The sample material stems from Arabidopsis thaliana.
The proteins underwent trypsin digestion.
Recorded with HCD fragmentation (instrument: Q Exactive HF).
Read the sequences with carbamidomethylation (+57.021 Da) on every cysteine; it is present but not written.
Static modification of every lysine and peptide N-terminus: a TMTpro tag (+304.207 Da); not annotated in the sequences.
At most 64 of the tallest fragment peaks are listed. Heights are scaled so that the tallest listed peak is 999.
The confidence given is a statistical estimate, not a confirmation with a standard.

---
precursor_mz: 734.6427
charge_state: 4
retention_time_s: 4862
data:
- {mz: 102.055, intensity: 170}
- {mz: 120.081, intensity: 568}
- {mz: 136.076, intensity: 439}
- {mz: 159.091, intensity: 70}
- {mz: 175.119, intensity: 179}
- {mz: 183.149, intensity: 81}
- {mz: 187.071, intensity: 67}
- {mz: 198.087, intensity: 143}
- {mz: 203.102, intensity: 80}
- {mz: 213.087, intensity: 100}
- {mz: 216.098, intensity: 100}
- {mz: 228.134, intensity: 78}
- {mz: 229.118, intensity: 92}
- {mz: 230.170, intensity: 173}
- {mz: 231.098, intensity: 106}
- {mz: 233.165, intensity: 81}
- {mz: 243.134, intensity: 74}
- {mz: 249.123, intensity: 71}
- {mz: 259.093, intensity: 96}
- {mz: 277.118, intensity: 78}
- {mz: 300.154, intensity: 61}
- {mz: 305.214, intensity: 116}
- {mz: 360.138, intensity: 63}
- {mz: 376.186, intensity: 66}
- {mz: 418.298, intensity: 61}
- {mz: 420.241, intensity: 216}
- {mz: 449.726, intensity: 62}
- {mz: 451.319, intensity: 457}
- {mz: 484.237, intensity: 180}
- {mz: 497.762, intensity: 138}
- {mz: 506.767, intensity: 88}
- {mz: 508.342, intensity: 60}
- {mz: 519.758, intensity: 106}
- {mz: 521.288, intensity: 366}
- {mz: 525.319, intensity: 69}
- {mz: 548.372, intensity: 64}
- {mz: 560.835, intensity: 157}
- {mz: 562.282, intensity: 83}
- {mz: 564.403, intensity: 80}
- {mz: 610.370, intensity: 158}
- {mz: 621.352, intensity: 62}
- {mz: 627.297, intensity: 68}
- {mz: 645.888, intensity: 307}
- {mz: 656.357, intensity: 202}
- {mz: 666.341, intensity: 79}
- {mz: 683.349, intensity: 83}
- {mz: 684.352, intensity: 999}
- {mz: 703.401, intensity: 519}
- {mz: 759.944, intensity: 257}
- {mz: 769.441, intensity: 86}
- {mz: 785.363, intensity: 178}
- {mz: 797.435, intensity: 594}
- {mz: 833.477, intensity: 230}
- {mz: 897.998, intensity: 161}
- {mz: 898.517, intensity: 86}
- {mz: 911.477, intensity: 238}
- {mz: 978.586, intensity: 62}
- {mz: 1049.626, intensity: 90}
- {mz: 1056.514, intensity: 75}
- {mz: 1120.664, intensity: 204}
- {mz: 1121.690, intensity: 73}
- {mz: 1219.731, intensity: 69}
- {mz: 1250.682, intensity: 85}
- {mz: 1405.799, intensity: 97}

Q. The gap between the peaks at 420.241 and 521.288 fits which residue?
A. Difference 101.047, in line with threonine (T) (residue mass 101.048).

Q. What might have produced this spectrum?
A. DTYLNTEEFIDAVAAELKER [0.99]

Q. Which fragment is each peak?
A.
b(3): 684.352
b(4): 797.435
imm F: 120.081
y(10)²⁺: 703.401
imm Y: 136.076
b(2): 521.288
y(9)²⁺: 645.888
y(11)²⁺: 759.944
b(5): 911.477
y(12)²⁺: 833.477
b(1): 420.241
y(7): 1120.664
a(3): 656.357
y(1): 175.119
imm E: 102.055
y(13)²⁺: 897.998
y(8)²⁺: 610.370
y(7)²⁺: 560.835
int. NT-H2O: 198.087
tag ion: 305.214
int. TE: 231.098
int. TE-H2O: 213.087
int. NT: 216.098
y(10): 1405.799
int. EE: 259.093
int. ID: 229.118
y(6): 1049.626
a(4): 769.441
int. TE-CO: 203.102
b(3)-H2O: 666.341
int. LN: 228.134
int. EF: 277.118
int. EL: 243.134
int. EF-CO: 249.123
y(6)²⁺: 525.319
y(8): 1219.731
int. DA: 187.071
int. FID: 376.186
int. TEE: 360.138
y(5): 978.586
int. IDA: 300.154

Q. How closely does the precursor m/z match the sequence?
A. The m/z calculates to 734.6441, so the error is -1.9 ppm.

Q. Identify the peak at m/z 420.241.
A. m/z 420.241 represents b(1), namely the first residue (D), charge 1+.